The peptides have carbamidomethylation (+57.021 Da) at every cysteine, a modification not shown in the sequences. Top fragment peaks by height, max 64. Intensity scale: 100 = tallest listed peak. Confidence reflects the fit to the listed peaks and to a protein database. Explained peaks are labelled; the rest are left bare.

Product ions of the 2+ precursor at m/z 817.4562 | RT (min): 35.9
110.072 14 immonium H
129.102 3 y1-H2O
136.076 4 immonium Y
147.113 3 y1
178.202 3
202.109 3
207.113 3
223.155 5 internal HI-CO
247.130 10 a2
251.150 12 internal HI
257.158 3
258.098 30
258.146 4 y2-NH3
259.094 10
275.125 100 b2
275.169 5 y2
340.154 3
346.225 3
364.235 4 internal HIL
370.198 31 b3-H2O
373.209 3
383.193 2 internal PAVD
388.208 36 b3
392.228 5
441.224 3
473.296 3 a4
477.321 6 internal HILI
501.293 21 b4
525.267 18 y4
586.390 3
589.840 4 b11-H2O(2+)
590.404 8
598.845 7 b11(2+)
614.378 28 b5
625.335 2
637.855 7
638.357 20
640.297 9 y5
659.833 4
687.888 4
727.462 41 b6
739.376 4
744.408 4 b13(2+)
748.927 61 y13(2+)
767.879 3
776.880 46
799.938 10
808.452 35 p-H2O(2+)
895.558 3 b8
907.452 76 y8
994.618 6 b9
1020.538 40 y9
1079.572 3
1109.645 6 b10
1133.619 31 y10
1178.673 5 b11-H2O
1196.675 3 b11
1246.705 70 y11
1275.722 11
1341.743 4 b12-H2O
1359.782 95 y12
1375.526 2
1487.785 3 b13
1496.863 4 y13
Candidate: HHILILPAVDSYQK (99%)
PTMs: none; Molecular formula: C76H120N20O20; Precursor neutral mass: 1632.898 Da

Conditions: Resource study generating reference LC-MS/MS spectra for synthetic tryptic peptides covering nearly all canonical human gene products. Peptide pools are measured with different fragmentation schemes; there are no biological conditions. Experimental condition: run type: standard. These are HCD spectra. The peptides are synthetic standards.